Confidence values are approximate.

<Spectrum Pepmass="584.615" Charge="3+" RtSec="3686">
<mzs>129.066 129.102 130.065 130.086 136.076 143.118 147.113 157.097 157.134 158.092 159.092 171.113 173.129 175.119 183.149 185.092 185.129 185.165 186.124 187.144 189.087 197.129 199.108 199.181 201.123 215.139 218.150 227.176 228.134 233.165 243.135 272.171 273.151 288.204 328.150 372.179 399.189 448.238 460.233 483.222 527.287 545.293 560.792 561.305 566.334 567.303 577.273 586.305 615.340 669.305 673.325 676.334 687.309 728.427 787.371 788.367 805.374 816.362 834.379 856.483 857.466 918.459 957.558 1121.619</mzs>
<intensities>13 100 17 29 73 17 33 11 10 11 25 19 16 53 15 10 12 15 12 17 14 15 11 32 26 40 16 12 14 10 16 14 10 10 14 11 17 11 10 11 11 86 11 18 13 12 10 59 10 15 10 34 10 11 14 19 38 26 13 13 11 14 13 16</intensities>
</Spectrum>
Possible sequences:
1. EQKDWFIEMPTEAK (firm)
Modified residues: none
Formula: C79H118N18O25S
Calculated monoisotopic mass: 1750.8236 Da
Explained intensity: 44%
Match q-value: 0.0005
Residues the ladder does not order: E1-W5, T11-E12
Annotated peaks:
y1-H2O: 129.102
y1-NH3: 130.086
y1: 147.113
immonium W: 159.092
b3-NH3^2: 185.092
y2-NH3: 201.123
y2: 218.150
y5^2: 273.151
internal PTE: 328.150
internal PTEA: 399.189
y4: 448.238
b4-H2O: 483.222
y5-H2O: 527.287
y5: 545.293
internal KDWF: 577.273
b5-H2O: 669.305
y6: 676.334
b5: 687.309
y7-H2O: 787.371
y7: 805.374
b6-H2O: 816.362
b6: 834.379
y8: 918.459

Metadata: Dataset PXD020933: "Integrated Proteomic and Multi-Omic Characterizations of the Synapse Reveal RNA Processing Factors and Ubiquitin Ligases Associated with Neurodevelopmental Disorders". Species in the dataset: Homo sapiens and Mus musculus. Experimental condition: strain: hiPSC-derived induced neurons; material: induced neurons; time: 3 weeks; extract: postsynaptic density fraction. Digestion of the proteins employed trypsin. Spectra were recorded on Q Exactive using HCD fragmentation.